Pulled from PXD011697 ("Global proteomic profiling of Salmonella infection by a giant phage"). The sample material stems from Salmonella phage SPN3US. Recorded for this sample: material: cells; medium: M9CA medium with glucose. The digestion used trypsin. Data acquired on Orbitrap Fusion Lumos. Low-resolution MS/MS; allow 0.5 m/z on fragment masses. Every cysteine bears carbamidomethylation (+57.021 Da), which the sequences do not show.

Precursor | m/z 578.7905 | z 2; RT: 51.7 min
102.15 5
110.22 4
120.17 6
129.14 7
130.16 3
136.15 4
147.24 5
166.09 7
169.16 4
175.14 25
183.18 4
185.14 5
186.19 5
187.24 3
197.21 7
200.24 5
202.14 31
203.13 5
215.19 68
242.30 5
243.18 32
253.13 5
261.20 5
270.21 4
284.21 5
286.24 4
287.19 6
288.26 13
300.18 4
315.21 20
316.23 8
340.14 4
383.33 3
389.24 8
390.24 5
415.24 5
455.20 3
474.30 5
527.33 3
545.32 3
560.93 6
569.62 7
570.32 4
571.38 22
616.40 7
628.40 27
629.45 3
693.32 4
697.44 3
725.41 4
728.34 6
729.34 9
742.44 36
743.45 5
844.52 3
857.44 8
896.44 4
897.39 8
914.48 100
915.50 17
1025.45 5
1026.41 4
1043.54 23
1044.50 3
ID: LEGDNGPWLR
Reliability: near certain, 99%
Elemental formula: C51H77N15O16 | Calculated monoisotopic mass: 1155.5673 Da | Mass error: -0.7 ppm | Share of listed intensity explained: 62% | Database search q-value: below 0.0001 | Protein match: Putative DNA-directed RNA polymerase beta' subunit (SPN3US_0035, G5DEC8) | Neutral mass: 1155.566 Da | Residues the ladder does not order: none
Marked peaks:
y1 +R: 175.14
y2 +L: 288.26
y3 +W: 474.30
y4 +P: 571.38
y5 +G: 628.40
y6 +N: 742.44
y7 +D: 857.44
y8 +G: 914.48
y9 +E: 1043.54
b2 +LE: 243.18
b3 +G: 300.18
b4 +D: 415.24
y2-H2O: 270.21
y6-NH3: 725.41
y8-H2O: 896.44
y8-NH3: 897.39
y9-H2O: 1025.45
a2: 215.19
y5 iso1: 629.45
y6 iso1: 743.45
y8 iso1: 915.50
y9 iso1: 1044.50